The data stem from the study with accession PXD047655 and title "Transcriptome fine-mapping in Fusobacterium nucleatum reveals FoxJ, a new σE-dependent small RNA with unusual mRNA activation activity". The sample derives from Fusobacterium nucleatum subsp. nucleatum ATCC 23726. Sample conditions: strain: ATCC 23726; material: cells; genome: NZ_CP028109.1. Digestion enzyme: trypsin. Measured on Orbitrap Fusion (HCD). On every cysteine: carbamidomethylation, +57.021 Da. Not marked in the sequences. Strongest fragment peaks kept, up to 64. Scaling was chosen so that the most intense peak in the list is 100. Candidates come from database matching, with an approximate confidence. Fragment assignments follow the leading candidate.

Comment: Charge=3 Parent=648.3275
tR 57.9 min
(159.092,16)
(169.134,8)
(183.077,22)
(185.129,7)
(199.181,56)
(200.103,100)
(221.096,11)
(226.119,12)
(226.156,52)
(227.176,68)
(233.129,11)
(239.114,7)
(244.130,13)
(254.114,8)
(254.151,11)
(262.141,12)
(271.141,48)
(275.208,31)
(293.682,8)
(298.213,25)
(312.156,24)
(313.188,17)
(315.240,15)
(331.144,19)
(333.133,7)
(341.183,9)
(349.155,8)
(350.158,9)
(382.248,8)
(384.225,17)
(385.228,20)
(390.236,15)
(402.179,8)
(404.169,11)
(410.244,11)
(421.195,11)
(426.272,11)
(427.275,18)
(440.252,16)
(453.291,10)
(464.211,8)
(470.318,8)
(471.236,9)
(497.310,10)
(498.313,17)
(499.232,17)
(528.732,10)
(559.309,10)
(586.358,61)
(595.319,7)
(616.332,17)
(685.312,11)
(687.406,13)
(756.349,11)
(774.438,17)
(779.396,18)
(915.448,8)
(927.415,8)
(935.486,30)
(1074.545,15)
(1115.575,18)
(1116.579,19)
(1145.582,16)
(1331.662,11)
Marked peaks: 275.208 y2, 390.236 y3, 586.358 y5, 293.682 y5(2+), 687.406 y6, 774.438 y7, 1074.545 y10, 1145.582 y11, 1331.662 y12, 915.448 y16(2+), 159.092 imm. W
Top hit: IPYTHWAGNESTPVDKK
Conf.: 55%
Close rivals: IPYTHWAGDQSTPVDKK (45%)
The evidence is split between these peptides.
Measured neutral mass: 1941.961 Da